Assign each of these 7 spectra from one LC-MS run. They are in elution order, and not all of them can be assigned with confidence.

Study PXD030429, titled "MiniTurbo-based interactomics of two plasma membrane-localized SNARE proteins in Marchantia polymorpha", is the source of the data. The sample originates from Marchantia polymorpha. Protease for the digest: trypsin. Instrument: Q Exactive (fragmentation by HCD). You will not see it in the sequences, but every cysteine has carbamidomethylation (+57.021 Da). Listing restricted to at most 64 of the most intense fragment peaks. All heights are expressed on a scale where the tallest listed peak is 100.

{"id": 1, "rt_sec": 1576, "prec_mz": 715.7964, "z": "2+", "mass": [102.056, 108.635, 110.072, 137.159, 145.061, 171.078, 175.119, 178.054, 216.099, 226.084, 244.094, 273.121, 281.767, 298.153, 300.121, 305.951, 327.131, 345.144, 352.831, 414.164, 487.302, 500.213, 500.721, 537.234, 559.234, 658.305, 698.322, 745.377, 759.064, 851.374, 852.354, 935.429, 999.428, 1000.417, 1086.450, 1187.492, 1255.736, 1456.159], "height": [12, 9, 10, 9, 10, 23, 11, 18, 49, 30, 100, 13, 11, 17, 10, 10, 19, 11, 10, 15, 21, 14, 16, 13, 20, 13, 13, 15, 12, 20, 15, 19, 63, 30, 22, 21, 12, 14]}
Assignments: 102.06 Imm-E, 110.07 Imm-H, 216.10 a2, 226.08 b2-H2O, 244.09 b2, 298.15 y3, 327.13 b3-H2O, 345.14 b3, 414.16 b4-H2O, 500.21 y10++, 559.23 y6, 658.31 y7, 935.43 y10-CH4SO, 999.43 y10, 1086.45 y11, 1187.49 y12
Putative peptide: NETSPEDVGGM(+15.99)HAA (prob. 0.90)
Modified residues: oxidation on M11 | Molecular formula: C56H87N17O25S | Precursor neutral mass: 1429.578 Da | Peptide ends: one end was not made by the enzyme | Residues whose order the peaks leave open: N1-E2, P5-D7, G9-M11, H12-A14

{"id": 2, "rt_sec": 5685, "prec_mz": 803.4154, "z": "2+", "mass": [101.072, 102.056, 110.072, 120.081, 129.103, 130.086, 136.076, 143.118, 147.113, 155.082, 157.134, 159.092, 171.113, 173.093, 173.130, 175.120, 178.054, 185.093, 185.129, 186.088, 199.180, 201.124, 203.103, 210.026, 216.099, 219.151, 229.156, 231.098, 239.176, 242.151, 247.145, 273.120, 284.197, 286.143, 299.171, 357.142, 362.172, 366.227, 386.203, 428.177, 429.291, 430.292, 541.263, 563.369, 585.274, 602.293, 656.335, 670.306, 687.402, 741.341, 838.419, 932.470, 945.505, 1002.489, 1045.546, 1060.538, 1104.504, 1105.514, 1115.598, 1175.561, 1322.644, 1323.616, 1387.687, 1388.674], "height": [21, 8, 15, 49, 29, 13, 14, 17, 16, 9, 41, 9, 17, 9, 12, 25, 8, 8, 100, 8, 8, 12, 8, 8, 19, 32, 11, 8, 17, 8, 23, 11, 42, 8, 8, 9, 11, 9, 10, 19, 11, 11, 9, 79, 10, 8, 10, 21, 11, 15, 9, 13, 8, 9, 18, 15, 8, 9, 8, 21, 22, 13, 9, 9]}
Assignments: 101.07 Imm-Q, 120.08 Imm-F, 157.13 a2, 185.13 b2, 201.12 y2-H2O, 273.12 int(SQG), 284.20 b3, 299.17 int(QGI), 362.17 int(VFD), 386.20 y4-H2O, 656.34 b6-H2O, 932.47 y9, 1002.49 b9, 1060.54 y10, 1115.60 b10, 1175.56 y11, 1322.64 y12, 1387.69 b13
Putative peptide: ALVFDQGDRISQGIS (prob. 0.99)
Modified residues: none | Molecular formula: C69H112N20O24 | Precursor neutral mass: 1604.816 Da | Peptide ends: one end was not made by the enzyme | Residues whose order the peaks leave open: A1-L2, G7-R9, S11-G13, I14-S15

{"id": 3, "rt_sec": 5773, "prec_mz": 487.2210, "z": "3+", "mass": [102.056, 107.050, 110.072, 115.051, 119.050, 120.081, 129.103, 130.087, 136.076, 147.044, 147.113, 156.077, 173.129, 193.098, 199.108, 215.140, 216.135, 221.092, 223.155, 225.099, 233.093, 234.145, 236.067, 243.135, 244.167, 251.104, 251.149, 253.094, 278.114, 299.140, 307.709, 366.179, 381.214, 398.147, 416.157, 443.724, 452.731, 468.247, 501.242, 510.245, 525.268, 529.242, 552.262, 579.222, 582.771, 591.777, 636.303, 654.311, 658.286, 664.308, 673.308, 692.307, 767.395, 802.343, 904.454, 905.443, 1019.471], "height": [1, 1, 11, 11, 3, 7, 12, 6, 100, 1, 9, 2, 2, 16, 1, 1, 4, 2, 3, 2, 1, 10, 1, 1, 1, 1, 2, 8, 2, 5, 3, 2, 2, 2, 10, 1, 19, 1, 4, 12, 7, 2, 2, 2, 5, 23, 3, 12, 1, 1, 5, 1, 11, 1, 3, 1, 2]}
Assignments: 102.06 Imm-E, 110.07 Imm-H, 115.05 b2, 120.08 Imm-F, 129.10 y1-H2O, 130.09 y1-NH3, 136.08 Imm-Y, 147.11 y1, 193.10 int(GY-CO), 215.14 int(IE-CO), 216.14 y2-H2O, 221.09 int(GY), 223.16 int(HI-CO), 225.10 int(DH-CO), 234.15 y2, 243.14 int(IE), 251.15 int(HI), 253.09 int(DH), 278.11 b3, 366.18 int(DHI), 381.21 y3, 416.16 int(YDH), 443.72 y8-H2O++, 452.73 y8++, 468.25 y4, 501.24 y9-H2O++, 510.25 y9++, 525.27 y5, 529.24 int(YDHI), 579.22 int(YYDH), 582.77 y10-H2O++, 591.78 y10++, 636.30 y6-H2O, 654.31 y6, 664.31 y11-H2O++, 673.31 y11++, 767.40 y7, 904.45 y8
Putative peptide: GGYYDHIEGSFSK (prob. 0.99)
Modified residues: none | Molecular formula: C66H90N16O22 | Precursor neutral mass: 1458.641 Da | Peptide ends: one end was not made by the enzyme | Residues whose order the peaks leave open: none

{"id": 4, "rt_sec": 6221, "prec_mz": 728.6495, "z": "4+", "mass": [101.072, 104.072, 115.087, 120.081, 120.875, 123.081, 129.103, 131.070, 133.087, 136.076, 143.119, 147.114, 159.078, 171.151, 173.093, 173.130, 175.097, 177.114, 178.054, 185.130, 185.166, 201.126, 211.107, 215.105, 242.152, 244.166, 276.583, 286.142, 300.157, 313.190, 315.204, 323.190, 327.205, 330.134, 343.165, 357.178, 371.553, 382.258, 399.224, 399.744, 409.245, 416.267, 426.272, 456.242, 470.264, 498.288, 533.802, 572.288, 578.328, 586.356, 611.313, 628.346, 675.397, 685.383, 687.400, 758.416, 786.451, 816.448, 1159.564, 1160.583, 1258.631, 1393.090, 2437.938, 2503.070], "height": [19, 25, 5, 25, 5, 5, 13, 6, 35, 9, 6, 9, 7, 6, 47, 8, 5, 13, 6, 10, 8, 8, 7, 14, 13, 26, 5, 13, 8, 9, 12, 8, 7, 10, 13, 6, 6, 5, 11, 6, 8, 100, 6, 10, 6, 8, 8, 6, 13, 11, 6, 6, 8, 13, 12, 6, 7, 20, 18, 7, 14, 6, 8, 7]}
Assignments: 101.07 a1, 129.10 y1-H2O, 147.11 y1, 242.15 b2, 244.17 y2, 286.14 int(AVD), 300.16 int(DAL), 313.19 b3, 315.20 y3, 357.18 int(AAVD), 399.22 y4-NH3, 409.25 b4-NH3, 426.27 b4, 586.36 y6, 685.38 b7, 687.40 y7, 816.45 y8, 1159.56 y11, 1258.63 y12
Putative peptide: QLAISTALQSAAVDALVVDDLETGLTAPK selected as M+1 (prob. 0.90)
Modified residues: none | Molecular formula: C127H216N32O45 | Precursor neutral mass: 2910.569 Da (M+1 peak) | Residues whose order the peaks leave open: Q1-L2, S5-A7, L8-V17, D19-L21, G24-T26

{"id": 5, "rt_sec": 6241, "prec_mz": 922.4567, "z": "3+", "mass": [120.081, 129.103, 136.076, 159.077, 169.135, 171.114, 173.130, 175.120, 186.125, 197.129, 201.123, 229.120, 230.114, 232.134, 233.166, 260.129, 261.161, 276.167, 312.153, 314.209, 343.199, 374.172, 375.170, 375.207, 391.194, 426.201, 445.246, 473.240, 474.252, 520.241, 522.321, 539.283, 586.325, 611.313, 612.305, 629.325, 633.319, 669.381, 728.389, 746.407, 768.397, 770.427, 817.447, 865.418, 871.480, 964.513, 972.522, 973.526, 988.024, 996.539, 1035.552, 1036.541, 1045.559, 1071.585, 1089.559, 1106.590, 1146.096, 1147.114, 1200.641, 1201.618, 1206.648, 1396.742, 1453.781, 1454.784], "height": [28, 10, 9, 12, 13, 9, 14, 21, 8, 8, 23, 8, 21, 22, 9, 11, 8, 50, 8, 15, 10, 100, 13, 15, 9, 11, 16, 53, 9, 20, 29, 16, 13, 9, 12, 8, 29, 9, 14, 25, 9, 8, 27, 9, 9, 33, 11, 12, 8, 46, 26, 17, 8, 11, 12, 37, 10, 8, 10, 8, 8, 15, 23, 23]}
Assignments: 120.08 Imm-F, 159.08 b2, 171.11 int(AV), 173.13 int(TV-CO), 175.12 y1, 201.12 int(TV), 229.12 int(VE), 230.11 b3, 276.17 y2, 343.20 b4, 374.17 y3-NH3, 391.19 y3, 474.25 y8-NH3++, 520.24 y4, 611.31 b7-H2O, 612.31 b7-NH3, 629.33 b7, 633.32 y5, 728.39 b8, 746.41 y6, 817.45 y7, 964.51 y8, 1035.55 y9, 1089.56 y10-NH3, 1106.59 y10
Putative peptide: SAALNTAVEADIEDGTVAAFALIEDTR selected as M+2 (prob. 0.65); alternatively SAALN(+0.98)TAVEADIEDGTVAAFALIEDTR selected as M+1 (prob. 0.25)
Deamidation and a 13C precursor both add about 1 Da.
Precursor neutral mass: 2764.348 Da (M+2 peak)

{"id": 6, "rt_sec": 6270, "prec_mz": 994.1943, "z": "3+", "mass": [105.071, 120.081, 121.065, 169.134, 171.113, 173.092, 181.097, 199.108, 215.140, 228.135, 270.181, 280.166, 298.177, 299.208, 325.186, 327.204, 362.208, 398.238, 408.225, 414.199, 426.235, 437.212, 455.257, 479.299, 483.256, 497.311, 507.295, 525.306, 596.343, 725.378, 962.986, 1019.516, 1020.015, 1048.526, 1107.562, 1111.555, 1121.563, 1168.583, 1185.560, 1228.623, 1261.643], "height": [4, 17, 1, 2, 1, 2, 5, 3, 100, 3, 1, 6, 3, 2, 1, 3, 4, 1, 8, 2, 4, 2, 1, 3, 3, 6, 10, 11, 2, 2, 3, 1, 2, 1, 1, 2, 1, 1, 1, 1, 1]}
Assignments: 120.08 Imm-F, 171.11 int(GL), 181.10 int(PT-H2O), 199.11 int(PT), 215.14 y2, 228.14 b3, 280.17 int(VPT-H2O), 298.18 int(VPT), 325.19 b4, 362.21 y3, 398.24 a5, 408.23 b5-H2O, 414.20 int(VANE), 426.24 b5, 483.26 int(PGSAGL), 497.31 a6, 507.30 b6-H2O, 525.31 b6, 1228.62 y24++
Putative peptide: AGVPTVPGSAGLIETTEEAVRVANEIGFPV (prob. 0.60); alternatively something unlisted (prob. 0.40)
Precursor neutral mass: 2979.561 Da

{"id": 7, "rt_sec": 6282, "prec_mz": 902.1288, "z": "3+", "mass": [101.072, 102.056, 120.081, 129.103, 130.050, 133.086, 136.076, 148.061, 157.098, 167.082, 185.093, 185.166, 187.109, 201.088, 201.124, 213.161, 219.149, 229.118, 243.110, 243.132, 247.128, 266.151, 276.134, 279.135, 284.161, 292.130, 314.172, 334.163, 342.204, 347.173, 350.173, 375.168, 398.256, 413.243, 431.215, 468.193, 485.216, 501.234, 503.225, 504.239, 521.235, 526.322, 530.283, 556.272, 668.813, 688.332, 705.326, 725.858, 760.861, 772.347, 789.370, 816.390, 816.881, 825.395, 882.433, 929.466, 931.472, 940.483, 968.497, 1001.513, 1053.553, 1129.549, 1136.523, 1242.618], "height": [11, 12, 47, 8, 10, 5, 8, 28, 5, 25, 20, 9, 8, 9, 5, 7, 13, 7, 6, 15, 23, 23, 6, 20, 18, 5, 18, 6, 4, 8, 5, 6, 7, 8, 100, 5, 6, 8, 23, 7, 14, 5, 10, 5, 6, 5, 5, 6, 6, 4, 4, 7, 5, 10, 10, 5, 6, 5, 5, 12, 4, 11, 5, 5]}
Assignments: 101.07 Imm-Q, 102.06 Imm-E, 120.08 Imm-F, 130.05 y1-H2O, 148.06 y1, 229.12 y2-H2O, 247.13 y2, 266.15 int(VPS-H2O), 276.13 int(FGA), 284.16 int(VPS), 292.13 int(SFG), 314.17 int(LAE), 334.16 y3, 342.20 int(ELV), 375.17 b4-H2O, 413.24 int(AELV), 431.22 y4, 503.23 b6-H2O, 521.24 b6, 530.28 y5, 688.33 int(PSFLEN), 705.33 b8
Putative peptide: GTSFGAPSFLENQLAELVIEAVPSVE (prob. 0.90)
Modified residues: none | Molecular formula: C122H190N28O41 | Precursor neutral mass: 2703.365 Da | Peptide ends: one end was not made by the enzyme | Residues whose order the peaks leave open: G1-A6, P7-S8, F9-A21